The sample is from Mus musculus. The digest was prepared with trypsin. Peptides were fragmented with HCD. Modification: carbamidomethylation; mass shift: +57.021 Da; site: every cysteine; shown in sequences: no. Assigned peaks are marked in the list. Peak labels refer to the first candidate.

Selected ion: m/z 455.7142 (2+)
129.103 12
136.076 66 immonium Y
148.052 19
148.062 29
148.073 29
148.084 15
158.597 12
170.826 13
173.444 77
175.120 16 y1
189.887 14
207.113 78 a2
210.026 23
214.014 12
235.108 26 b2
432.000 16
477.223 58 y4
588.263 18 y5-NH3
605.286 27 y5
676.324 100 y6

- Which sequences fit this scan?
  - AYAQGMNR [99%]

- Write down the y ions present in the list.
  y1, y4, y5 and y6.